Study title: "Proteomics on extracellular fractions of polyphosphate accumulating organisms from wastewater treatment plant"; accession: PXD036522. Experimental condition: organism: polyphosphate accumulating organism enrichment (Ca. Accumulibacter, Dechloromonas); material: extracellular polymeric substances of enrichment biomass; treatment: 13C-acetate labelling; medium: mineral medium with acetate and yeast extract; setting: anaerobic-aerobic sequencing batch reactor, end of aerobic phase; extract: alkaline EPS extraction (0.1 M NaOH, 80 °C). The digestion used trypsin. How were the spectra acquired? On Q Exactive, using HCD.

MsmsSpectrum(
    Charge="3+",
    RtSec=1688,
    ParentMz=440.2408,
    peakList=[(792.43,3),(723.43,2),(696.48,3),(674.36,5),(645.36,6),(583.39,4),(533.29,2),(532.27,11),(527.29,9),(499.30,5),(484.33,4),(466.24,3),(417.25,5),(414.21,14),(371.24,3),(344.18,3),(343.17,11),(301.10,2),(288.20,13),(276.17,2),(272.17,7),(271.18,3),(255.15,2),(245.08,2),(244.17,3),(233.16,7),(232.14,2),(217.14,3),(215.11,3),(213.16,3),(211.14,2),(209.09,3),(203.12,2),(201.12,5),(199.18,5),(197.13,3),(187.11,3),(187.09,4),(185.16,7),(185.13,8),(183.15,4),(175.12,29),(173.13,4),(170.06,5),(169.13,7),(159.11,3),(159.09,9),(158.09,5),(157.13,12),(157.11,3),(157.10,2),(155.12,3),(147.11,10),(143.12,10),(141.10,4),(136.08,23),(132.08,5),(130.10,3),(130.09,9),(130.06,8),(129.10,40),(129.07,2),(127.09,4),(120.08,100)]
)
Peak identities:
imm F 120.08
y(1)-H2O 157.11
int(AI-CO) 157.13
y(1)-NH3 158.09
y(1) 175.12
int(AI) 185.13
int(DE) 245.08
b(5)-H2O²⁺ 255.15
y(2)-NH3 271.18
y(2) 288.20
b(3) 343.17
b(4) 414.21
y(3) 417.25
a(5) 499.30
b(5) 527.29
y(4) 532.27
y(5) 645.36
b(6) 674.36
y(6) 792.43
Call: RADAIFIDELR (confidence 99%)
Molecular formula: C58H95N17O18
Precursor error: -2.7 ppm
Share of listed intensity explained: 50%
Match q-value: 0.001
Order taken from the database: R1-D3